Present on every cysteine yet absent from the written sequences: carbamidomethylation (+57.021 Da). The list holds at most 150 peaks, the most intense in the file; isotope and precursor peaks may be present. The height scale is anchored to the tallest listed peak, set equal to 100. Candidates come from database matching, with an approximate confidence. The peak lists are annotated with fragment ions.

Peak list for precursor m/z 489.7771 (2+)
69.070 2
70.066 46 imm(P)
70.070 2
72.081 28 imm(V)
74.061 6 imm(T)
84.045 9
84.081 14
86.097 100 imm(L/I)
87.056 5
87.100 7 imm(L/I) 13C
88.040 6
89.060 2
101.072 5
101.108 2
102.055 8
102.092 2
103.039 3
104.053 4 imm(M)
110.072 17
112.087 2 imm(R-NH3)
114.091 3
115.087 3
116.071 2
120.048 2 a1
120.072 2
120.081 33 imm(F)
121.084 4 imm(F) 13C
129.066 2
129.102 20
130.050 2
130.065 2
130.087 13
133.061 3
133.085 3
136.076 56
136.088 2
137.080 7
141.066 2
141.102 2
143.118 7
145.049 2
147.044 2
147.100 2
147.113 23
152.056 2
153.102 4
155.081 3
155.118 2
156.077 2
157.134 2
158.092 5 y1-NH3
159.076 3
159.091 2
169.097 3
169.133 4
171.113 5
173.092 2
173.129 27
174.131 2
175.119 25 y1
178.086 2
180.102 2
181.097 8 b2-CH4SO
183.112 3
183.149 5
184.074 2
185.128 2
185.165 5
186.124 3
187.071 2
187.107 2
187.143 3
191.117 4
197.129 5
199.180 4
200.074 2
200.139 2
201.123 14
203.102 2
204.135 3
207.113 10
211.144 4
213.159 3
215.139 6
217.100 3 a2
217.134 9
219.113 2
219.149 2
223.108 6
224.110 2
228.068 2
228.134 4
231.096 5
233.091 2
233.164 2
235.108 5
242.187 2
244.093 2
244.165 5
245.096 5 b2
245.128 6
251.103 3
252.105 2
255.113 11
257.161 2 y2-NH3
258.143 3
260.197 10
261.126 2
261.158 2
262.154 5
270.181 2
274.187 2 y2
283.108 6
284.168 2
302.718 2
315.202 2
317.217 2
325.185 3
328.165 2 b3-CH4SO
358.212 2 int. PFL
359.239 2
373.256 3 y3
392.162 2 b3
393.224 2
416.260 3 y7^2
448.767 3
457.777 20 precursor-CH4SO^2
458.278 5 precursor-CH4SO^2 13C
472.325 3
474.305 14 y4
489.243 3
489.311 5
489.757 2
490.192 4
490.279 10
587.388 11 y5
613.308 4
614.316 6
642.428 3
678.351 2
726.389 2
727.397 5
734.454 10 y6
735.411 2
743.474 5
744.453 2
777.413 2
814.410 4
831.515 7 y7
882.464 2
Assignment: M[Oxidation]PFLTVVR
Probability correct: 0.99
Theoretical neutral mass: 977.5368 Da
Precursor error: +2.9 ppm
Intensity explained: 39%
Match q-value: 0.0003
Protein match: LRRCT domain-containing protein (lron-7, A0A4V0IJI7)
Location: 429-436
Organism: Caenorhabditis elegans
Residues the ladder does not order: none

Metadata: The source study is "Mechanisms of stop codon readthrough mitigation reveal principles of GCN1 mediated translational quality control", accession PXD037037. Organisms in this study: Caenorhabditis elegans and Homo sapiens. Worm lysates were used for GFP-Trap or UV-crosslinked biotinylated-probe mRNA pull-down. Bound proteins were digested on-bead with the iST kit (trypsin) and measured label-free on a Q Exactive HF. Enzymatic digestion was performed using trypsin. MS instrument: Q Exactive HF | fragmentation: HCD.